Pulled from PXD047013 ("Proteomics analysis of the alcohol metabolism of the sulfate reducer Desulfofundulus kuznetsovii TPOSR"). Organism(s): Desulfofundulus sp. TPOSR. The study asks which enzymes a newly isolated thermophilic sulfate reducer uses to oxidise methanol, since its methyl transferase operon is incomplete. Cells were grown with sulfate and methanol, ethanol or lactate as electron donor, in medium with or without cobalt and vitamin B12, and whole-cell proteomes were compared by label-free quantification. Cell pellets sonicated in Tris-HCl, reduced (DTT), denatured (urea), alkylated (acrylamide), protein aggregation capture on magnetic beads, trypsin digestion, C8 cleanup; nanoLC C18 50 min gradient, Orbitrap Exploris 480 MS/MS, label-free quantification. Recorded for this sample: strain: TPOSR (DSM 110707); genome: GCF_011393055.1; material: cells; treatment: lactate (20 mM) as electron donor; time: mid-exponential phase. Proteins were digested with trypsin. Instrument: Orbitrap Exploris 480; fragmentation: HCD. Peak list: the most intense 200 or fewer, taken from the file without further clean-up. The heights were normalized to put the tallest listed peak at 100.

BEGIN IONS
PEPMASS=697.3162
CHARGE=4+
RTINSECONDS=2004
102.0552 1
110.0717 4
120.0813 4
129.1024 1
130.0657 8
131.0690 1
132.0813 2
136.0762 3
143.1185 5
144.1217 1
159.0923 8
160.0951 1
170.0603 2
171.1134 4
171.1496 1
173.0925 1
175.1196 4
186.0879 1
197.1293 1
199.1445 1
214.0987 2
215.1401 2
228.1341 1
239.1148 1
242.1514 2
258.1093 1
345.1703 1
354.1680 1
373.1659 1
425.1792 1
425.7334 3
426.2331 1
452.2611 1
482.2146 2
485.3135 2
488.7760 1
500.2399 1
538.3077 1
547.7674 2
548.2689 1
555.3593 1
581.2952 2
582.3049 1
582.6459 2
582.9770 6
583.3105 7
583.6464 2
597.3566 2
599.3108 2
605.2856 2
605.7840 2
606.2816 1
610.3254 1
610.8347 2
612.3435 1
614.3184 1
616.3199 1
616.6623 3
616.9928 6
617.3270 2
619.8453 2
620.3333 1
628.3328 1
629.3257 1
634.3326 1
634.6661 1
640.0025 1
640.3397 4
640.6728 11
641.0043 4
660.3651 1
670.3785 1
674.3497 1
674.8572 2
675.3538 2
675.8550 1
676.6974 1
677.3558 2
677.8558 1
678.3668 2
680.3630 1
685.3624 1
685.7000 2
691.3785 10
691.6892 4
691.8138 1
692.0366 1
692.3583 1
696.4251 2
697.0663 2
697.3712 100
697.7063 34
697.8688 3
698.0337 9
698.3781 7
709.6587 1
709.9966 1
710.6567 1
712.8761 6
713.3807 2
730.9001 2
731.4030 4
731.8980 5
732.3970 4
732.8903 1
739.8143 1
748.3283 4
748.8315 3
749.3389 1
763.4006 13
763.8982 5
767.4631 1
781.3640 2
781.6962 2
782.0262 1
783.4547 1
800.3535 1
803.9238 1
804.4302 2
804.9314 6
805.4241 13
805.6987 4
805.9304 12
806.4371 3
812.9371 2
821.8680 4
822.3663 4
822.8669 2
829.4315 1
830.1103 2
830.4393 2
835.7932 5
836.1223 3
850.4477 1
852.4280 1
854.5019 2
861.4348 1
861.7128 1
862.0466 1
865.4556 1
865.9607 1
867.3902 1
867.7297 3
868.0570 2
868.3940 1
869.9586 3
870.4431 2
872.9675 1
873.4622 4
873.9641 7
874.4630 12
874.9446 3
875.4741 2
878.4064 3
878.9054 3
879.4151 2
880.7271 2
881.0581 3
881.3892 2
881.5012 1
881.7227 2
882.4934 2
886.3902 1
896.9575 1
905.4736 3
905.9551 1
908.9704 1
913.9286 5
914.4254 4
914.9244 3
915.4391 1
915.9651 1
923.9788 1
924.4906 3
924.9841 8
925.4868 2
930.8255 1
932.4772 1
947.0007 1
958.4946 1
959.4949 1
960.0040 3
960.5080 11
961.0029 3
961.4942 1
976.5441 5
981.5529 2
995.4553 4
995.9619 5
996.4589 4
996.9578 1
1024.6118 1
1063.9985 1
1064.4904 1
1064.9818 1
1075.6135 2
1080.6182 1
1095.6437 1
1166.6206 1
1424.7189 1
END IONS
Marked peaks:
- imm(E), 102.0552
- imm(H), 110.0717
- imm(F), 120.0813
- imm(Y), 136.0762
- imm(W), 159.0923
- imm(W) iso1, 160.0951
- y1+, 175.1196
- a2+, 345.1703
- b2+, 373.1659
- y7++, 425.7334
- y7++ iso1, 426.2331
- y9++, 547.7674
- y9++ iso1, 548.2689
- y10++, 605.2856
- y10++ iso1, 605.7840
- y10++ iso2, 606.2816
- y18+++, 709.6587
- y18+++ iso1, 709.9966
- y13-NH3++, 739.8143
- y13++, 748.3283
- y13++ iso1, 748.8315
- y13++ iso2, 749.3389
- y14++, 821.8680
- y14++ iso1, 822.3663
- y14++ iso2, 822.8669
- y22+++, 867.3902
- y22+++ iso1, 867.7297
- y22+++ iso2, 868.0570
- y22+++ iso3, 868.3940
- y15++, 878.4064
- y15++ iso1, 878.9054
- y15++ iso2, 879.4151
- y16++, 913.9286
- y16++ iso1, 914.4254
- y16++ iso2, 914.9244
- y17++, 995.4553
- y17++ iso1, 995.9619
- y17++ iso2, 996.4589
- y17++ iso3, 996.9578
Leading candidate: WWDATHYALFNGDDEDSTTMVRR, probability 99%
Mods: none
Theoretical neutral mass: 2785.2191 Da
Precursor error: +6.0 ppm
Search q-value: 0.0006
Source protein: Fe-S oxidoreductase (SAMN02745219_02671, A0A1M6JQL7)